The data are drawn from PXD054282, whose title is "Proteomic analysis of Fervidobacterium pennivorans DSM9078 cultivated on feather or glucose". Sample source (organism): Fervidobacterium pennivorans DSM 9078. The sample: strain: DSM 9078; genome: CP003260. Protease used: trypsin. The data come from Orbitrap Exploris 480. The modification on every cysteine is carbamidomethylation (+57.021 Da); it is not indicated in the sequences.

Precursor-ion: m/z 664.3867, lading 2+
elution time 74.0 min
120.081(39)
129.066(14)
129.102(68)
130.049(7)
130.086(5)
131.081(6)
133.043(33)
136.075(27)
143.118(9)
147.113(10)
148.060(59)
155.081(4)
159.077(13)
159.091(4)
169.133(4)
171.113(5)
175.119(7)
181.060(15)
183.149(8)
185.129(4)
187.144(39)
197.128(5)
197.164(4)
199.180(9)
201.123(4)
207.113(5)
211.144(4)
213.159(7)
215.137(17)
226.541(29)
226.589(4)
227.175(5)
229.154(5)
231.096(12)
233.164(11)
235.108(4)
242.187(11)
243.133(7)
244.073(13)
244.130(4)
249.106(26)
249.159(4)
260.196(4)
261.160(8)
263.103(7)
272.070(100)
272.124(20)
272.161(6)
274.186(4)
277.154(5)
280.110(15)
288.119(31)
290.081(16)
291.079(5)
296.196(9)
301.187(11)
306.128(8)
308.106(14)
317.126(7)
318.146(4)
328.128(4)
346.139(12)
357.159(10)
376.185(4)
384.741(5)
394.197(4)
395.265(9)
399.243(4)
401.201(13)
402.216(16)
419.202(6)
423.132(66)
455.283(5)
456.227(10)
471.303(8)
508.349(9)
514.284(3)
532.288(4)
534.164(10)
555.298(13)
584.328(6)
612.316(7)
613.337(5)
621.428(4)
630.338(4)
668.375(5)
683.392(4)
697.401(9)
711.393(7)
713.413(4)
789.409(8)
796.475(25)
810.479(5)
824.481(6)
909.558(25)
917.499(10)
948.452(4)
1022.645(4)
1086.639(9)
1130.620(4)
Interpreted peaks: [(130.049, "y1-H2O"), (133.043, "Imm-C(cam)"), (148.060, "y1"), (231.096, "y2-H2O"), (242.187, "b2"), (249.106, "y2"), (272.161, "internal-IGT"), (288.119, "y3-H2O"), (296.196, "internal-PVV"), (306.128, "y3"), (357.159, "internal-CPV"), (395.265, "internal-PVVV"), (401.201, "y4-H2O"), (402.216, "b3"), (455.283, "b8(2+)"), (456.227, "internal-CPVV"), (508.349, "internal-PVVVL"), (514.284, "y5-H2O"), (697.401, "b6"), (796.475, "b7"), (909.558, "b8"), (1022.645, "b9")]
Proposed sequence: IKCPVVVLIGTE, firm, 99%
Modifications: only the fixed ones
Monoisotopic mass: 1326.7581 Da
Matched intensity: 28%
Bonds covered: 8 of 11
Protein: Lysophospholipase (Ferpe_0057, H9U9M6)
Protein's organism: Fervidobacterium pennivorans
Precursor neutral mass: 1326.759 Da
Specificity: one end was not made by the enzyme